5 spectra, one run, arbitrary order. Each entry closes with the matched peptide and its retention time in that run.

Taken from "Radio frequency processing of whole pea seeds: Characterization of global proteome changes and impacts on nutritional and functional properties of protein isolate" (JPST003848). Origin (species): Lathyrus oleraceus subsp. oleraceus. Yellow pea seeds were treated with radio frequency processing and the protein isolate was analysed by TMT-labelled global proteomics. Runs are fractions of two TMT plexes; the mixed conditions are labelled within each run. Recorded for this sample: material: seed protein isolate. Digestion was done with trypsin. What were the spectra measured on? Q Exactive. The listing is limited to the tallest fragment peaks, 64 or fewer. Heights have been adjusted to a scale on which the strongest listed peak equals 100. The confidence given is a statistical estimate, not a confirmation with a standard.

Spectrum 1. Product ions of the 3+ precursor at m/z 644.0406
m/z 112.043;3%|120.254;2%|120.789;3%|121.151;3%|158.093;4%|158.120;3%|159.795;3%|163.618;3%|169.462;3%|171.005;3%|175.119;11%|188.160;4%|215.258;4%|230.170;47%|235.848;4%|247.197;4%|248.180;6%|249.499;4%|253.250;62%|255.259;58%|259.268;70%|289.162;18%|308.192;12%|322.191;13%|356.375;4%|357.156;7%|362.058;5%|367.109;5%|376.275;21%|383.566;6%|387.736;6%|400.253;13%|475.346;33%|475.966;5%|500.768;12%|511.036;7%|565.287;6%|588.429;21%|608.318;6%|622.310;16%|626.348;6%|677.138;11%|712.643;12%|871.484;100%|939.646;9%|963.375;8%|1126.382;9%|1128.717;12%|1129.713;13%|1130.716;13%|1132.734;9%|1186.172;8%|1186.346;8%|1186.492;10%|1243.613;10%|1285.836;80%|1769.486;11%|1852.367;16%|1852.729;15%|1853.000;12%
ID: (tmt)-RQEIN(deam)EENVIVK(tmt), very high, 98%
Peak annotations:
m/z 112.043;3% [?]|120.254;2% [?]|120.789;3% [?]|121.151;3% [?]|158.093;4% [?]|158.120;3% [?]|159.795;3% [?]|163.618;3% [?]|169.462;3% [?]|171.005;3% [?]|175.119;11% [?]|188.160;4% [?]|215.258;4% [?]|230.170;47% [whole tag]|235.848;4% [?]|247.197;4% [?]|248.180;6% [?]|249.499;4% [?]|253.250;62% [?]|255.259;58% [?]|259.268;70% [?]|289.162;18% [?]|308.192;12% [?]|322.191;13% [b3(2+)]|356.375;4% [?]|357.156;7% [?]|362.058;5% [?]|367.109;5% [?]|376.275;21% [y1]|383.566;6% [?]|387.736;6% [?]|400.253;13% [?]|475.346;33% [y2]|475.966;5% [?]|500.768;12% [b6(2+)]|511.036;7% [?]|565.287;6% [b7(2+)]|588.429;21% [y3]|608.318;6% [?]|622.310;16% [b8(2+)]|626.348;6% [b3-NH3]|677.138;11% [?]|712.643;12% [?]|871.484;100% [b5]|939.646;9% [?]|963.375;8% [?]|1126.382;9% [?]|1128.717;12% [?]|1129.713;13% [?]|1130.716;13% [?]|1132.734;9% [?]|1186.172;8% [?]|1186.346;8% [?]|1186.492;10% [?]|1243.613;10% [b8]|1285.836;80% [?]|1769.486;11% [?]|1852.367;16% [?]|1852.729;15% [?]|1853.000;12% [?]
Eluted at 41.9 min

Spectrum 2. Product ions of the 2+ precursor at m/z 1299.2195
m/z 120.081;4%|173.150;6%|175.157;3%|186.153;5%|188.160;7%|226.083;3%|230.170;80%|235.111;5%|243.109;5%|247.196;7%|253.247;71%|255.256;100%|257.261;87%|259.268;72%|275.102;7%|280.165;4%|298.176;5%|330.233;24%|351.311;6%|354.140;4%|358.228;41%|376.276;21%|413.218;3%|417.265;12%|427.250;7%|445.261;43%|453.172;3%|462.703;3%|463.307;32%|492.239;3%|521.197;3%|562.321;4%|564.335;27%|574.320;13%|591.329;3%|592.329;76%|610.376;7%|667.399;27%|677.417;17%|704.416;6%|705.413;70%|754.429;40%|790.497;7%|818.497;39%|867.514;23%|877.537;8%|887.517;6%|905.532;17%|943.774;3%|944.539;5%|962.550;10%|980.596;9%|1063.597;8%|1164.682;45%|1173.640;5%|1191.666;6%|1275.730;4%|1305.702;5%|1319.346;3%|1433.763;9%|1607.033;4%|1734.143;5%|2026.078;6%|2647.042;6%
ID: (tmt)-QSFLLSGTQNQPSLLSGFSK(tmt), very high, 99%
Peak annotations:
m/z 120.081;4% [imm F]|173.150;6% [?]|175.157;3% [?]|186.153;5% [?]|188.160;7% [?]|226.083;3% [?]|230.170;80% [whole tag]|235.111;5% [?]|243.109;5% [int(QN)]|247.196;7% [?]|253.247;71% [?]|255.256;100% [?]|257.261;87% [?]|259.268;72% [?]|275.102;7% [?]|280.165;4% [int(PSL-H2O)]|298.176;5% [int(PSL)]|330.233;24% [a1]|351.311;6% [?]|354.140;4% [?]|358.228;41% [b1]|376.276;21% [y1]|413.218;3% [?]|417.265;12% [a2]|427.250;7% [b2-H2O]|445.261;43% [b2]|453.172;3% [?]|462.703;3% [?]|463.307;32% [y2]|492.239;3% [?]|521.197;3% [?]|562.321;4% [?]|564.335;27% [a3]|574.320;13% [b3-H2O]|591.329;3% [?]|592.329;76% [b3]|610.376;7% [y3]|667.399;27% [y4]|677.417;17% [a4]|704.416;6% [?]|705.413;70% [b4]|754.429;40% [y5]|790.497;7% [a5]|818.497;39% [b5]|867.514;23% [y6]|877.537;8% [a6]|887.517;6% [b6-H2O]|905.532;17% [b6]|943.774;3% [?]|944.539;5% [b7-H2O]|962.550;10% [b7]|980.596;9% [y7]|1063.597;8% [b8]|1164.682;45% [y9]|1173.640;5% [b9-H2O]|1191.666;6% [b9]|1275.730;4% [?]|1305.702;5% [b10]|1319.346;3% [?]|1433.763;9% [b11]|1607.033;4% [?]|1734.143;5% [?]|2026.078;6% [?]|2647.042;6% [?]
Eluted at 77.2 min

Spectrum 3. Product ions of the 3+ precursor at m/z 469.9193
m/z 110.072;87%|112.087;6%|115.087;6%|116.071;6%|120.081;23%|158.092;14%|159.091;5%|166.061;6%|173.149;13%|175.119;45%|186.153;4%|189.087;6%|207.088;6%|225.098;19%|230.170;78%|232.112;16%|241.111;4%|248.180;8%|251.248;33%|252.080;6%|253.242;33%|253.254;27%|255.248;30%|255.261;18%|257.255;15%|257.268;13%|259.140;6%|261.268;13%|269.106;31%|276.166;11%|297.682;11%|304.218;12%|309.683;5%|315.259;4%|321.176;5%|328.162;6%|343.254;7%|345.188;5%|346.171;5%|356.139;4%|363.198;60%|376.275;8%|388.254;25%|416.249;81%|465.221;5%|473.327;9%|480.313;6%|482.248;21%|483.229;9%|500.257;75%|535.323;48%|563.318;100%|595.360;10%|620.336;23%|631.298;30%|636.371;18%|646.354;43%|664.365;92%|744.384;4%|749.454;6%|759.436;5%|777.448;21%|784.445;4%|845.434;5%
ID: (tmt)-WFTLMHSTR, very high, 99%
Peak annotations:
m/z 110.072;87% [imm H]|112.087;6% [imm R-NH3]|115.087;6% [?]|116.071;6% [?]|120.081;23% [imm F]|158.092;14% [y1-NH3]|159.091;5% [imm W]|166.061;6% [?]|173.149;13% [?]|175.119;45% [y1]|186.153;4% [?]|189.087;6% [int(ST)]|207.088;6% [int(HS-H2O)]|225.098;19% [int(HS)]|230.170;78% [whole tag]|232.112;16% [?]|241.111;4% [int(MH-CO)]|248.180;8% [?]|251.248;33% [?]|252.080;6% [?]|253.242;33% [?]|253.254;27% [?]|255.248;30% [?]|255.261;18% [?]|257.255;15% [?]|257.268;13% [?]|259.140;6% [y2-NH3]|261.268;13% [?]|269.106;31% [int(MH)]|276.166;11% [y2]|297.682;11% [?]|304.218;12% [?]|309.683;5% [?]|315.259;4% [?]|321.176;5% [?]|328.162;6% [?]|343.254;7% [?]|345.188;5% [y3-H2O]|346.171;5% [y3-NH3]|356.139;4% [int(MHS)]|363.198;60% [y3]|376.275;8% [?]|388.254;25% [a1]|416.249;81% [b1]|465.221;5% [?]|473.327;9% [?]|480.313;6% [?]|482.248;21% [y4-H2O]|483.229;9% [y4-NH3]|500.257;75% [y4]|535.323;48% [a2]|563.318;100% [b2]|595.360;10% [?]|620.336;23% [?]|631.298;30% [y5]|636.371;18% [a3]|646.354;43% [b3-H2O]|664.365;92% [b3]|744.384;4% [y6]|749.454;6% [a4]|759.436;5% [b4-H2O]|777.448;21% [b4]|784.445;4% [?]|845.434;5% [y7]
Eluted at 51.3 min

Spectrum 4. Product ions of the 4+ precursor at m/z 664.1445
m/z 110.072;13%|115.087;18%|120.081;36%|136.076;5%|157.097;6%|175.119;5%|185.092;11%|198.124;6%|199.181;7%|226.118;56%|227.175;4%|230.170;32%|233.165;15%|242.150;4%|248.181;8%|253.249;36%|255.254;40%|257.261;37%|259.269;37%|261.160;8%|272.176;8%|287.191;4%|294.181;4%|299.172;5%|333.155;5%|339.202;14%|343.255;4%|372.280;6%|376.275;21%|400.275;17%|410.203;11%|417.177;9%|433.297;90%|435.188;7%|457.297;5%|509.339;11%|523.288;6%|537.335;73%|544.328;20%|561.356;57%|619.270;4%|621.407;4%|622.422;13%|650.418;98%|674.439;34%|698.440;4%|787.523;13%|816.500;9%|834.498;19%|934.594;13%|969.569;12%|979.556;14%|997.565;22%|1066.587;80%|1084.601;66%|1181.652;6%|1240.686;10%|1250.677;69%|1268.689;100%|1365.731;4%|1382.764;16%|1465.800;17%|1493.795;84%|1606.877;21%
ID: (tmt)-GLHLPSYSPSPQLIFIIQGK(tmt), very high, 99%
Peak annotations:
m/z 110.072;13% [imm H]|115.087;18% [?]|120.081;36% [imm F]|136.076;5% [imm Y]|157.097;6% [int(PS-CO)]|175.119;5% [?]|185.092;11% [int(PS)]|198.124;6% [int(PQ-CO)]|199.181;7% [int(LI-CO)]|226.118;56% [int(PQ)]|227.175;4% [int(LI)]|230.170;32% [whole tag]|233.165;15% [int(IF-CO)]|242.150;4% [int(QL)]|248.181;8% [?]|253.249;36% [?]|255.254;40% [?]|257.261;37% [?]|259.269;37% [?]|261.160;8% [int(IF)]|272.176;8% [?]|287.191;4% [b1]|294.181;4% [?]|299.172;5% [int(IQG)]|333.155;5% [?]|339.202;14% [int(PQL)]|343.255;4% [?]|372.280;6% [a2]|376.275;21% [y1]|400.275;17% [b2]|410.203;11% [int(PSPQ)]|417.177;9% [?]|433.297;90% [y2]|435.188;7% [int(PSYS)]|457.297;5% [?]|509.339;11% [a3]|523.288;6% [int(PSPQL)]|537.335;73% [b3]|544.328;20% [y3-NH3]|561.356;57% [y3]|619.270;4% [int(PSYSPS)]|621.407;4% [?]|622.422;13% [a4]|650.418;98% [b4]|674.439;34% [y4]|698.440;4% [?]|787.523;13% [y5]|816.500;9% [b6-H2O]|834.498;19% [b6]|934.594;13% [y6]|969.569;12% [a7]|979.556;14% [b7-H2O]|997.565;22% [b7]|1066.587;80% [b8-H2O]|1084.601;66% [b8]|1181.652;6% [b9]|1240.686;10% [a10]|1250.677;69% [b10-H2O]|1268.689;100% [b10]|1365.731;4% [b11]|1382.764;16% [?]|1465.800;17% [a12]|1493.795;84% [b12]|1606.877;21% [b13]
Eluted at 79.9 min

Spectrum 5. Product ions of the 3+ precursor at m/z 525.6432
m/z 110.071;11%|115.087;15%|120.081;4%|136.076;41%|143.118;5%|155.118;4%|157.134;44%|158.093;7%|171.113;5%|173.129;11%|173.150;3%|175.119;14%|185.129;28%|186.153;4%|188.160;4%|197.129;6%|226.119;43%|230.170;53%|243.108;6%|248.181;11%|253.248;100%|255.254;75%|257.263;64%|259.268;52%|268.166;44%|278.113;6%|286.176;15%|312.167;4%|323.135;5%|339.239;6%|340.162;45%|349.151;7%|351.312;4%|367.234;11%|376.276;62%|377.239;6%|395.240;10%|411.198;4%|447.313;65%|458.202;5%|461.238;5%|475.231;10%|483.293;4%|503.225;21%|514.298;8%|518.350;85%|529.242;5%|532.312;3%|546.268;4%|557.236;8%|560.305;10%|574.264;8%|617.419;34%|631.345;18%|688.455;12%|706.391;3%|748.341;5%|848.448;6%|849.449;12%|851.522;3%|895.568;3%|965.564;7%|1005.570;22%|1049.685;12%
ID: ALTVPQNYAVAAK(tmt), very high, 99%
Peak annotations:
m/z 110.071;11% [?]|115.087;15% [?]|120.081;4% [?]|136.076;41% [imm Y]|143.118;5% [?]|155.118;4% [?]|157.134;44% [a2]|158.093;7% [?]|171.113;5% [?]|173.129;11% [?]|173.150;3% [?]|175.119;14% [?]|185.129;28% [b2]|186.153;4% [?]|188.160;4% [?]|197.129;6% [?]|226.119;43% [?]|230.170;53% [whole tag]|243.108;6% [?]|248.181;11% [?]|253.248;100% [?]|255.254;75% [?]|257.263;64% [?]|259.268;52% [?]|268.166;44% [b3-H2O]|278.113;6% [?]|286.176;15% [b3]|312.167;4% [?]|323.135;5% [?]|339.239;6% [?]|340.162;45% [int(PQN)]|349.151;7% [int(NYA)]|351.312;4% [?]|367.234;11% [b4-H2O]|376.276;62% [y1]|377.239;6% [?]|395.240;10% [?]|411.198;4% [?]|447.313;65% [y2]|458.202;5% [?]|461.238;5% [?]|475.231;10% [?]|483.293;4% [?]|503.225;21% [int(PQNY)]|514.298;8% [?]|518.350;85% [y3]|529.242;5% [?]|532.312;3% [?]|546.268;4% [?]|557.236;8% [?]|560.305;10% [?]|574.264;8% [int(PQNYA)]|617.419;34% [y4]|631.345;18% [?]|688.455;12% [y5]|706.391;3% [b7-H2O]|748.341;5% [?]|848.448;6% [?]|849.449;12% [?]|851.522;3% [y6]|895.568;3% [?]|965.564;7% [y7]|1005.570;22% [?]|1049.685;12% [?]
Eluted at 47.8 min